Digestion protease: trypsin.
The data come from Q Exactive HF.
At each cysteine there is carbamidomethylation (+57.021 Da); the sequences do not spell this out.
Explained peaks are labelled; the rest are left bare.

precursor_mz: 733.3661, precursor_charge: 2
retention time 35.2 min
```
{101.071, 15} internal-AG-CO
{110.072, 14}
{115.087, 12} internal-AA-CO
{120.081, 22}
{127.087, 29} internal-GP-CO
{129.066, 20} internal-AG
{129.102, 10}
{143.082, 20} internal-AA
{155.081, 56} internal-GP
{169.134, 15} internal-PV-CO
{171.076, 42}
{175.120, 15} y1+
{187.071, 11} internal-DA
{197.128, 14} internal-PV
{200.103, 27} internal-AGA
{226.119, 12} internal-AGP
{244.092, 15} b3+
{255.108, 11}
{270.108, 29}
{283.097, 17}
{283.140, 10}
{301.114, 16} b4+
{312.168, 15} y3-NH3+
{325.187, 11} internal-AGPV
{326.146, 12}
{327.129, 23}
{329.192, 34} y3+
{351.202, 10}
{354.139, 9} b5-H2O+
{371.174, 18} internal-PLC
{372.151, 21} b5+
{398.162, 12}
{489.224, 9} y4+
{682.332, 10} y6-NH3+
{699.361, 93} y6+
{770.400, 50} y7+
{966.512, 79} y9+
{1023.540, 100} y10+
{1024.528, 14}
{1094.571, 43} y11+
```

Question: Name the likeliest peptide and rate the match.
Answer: GDAGAAGPVAPLCPGR (99%)

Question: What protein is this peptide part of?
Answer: Alpha-2-HS-glycoprotein (Ahsg, P24090, Rattus norvegicus), residues 331 to 346.

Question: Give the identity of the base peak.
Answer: m/z: 1023.540 | Ion: y10+ | Description: the last 10 residues (GPVAPLCPGR), charge 1+

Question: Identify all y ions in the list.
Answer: y1, y3, y4, y6, y7, y9, y10 and y11.

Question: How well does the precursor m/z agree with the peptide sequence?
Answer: The expected m/z is 733.3644, making the error +2.2 ppm.